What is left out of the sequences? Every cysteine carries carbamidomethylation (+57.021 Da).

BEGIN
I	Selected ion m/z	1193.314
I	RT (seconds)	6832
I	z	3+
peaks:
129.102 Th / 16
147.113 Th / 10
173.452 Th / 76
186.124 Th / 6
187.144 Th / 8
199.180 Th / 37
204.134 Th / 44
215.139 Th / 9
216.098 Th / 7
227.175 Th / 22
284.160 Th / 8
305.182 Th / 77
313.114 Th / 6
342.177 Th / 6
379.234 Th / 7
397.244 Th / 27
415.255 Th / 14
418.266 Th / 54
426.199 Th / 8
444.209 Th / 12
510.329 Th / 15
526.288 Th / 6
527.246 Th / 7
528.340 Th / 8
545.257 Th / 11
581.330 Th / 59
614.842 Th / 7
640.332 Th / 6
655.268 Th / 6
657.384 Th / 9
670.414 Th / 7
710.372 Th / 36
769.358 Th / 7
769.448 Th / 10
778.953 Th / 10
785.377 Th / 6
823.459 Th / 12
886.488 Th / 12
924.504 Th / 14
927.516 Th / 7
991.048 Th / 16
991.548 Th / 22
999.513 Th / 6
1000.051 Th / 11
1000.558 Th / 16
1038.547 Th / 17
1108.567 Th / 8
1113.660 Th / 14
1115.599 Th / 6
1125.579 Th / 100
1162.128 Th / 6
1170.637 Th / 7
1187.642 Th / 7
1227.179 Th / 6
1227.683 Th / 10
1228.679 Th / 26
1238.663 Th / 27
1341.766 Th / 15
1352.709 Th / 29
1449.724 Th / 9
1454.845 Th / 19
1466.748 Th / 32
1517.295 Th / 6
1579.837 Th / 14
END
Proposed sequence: IISTIEQTKVDLLTLDNTLNNISNTLEYLTGK, very strong
PTMs: none; Formula: C157H265N39O55; Calculated mass: 3576.9138 Da; Cleavages seen: 23 of 31; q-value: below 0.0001; Source protein: Outer membrane protein, TolC-like (SMUL_1710, A0AA86ALE3); Location: 171-202
Peak identities:
129.102,y1-H2O
147.113,y1
186.124,y2-H2O
187.144,int. TI-CO
199.180,a2
204.134,y2
215.139,int. TI
216.098,int. NT
227.175,b2
305.182,y3
342.177,int. LNN
397.244,b4-H2O
415.255,b4
418.266,y4
444.209,int. TLDN
510.329,b5-H2O
528.340,b5
581.330,y5
614.842,b11++
657.384,b6
710.372,y6
769.448,b14-H2O++
823.459,y7
886.488,b8
924.504,y8
991.048,b18-H2O++
991.548,b18-NH3++
1000.051,b18++
1000.558,b18++ isotope
1038.547,y9
1113.660,b10
1125.579,y10
1162.128,b21-NH3++
1170.637,b21++
1187.642,prec-NH3+++
1227.179,b22++
1227.683,b22++ isotope
1228.679,b11
1238.663,y11
1341.766,b12
1352.709,y12
1449.724,y13-NH3
1454.845,b13
1466.748,y13
1517.295,y27-NH3++
1579.837,y14

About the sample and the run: The study's record names Sulfurospirillum multivorans and Sulfurospirillum cavolei NBRC 109482. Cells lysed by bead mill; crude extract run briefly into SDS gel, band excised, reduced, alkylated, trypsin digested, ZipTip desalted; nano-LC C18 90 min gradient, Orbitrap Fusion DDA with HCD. Recorded for this sample: material: cells; extract: crude extract, short SDS gel cleanup. Digestion protease: trypsin. Acquisition: HCD on Orbitrap Fusion.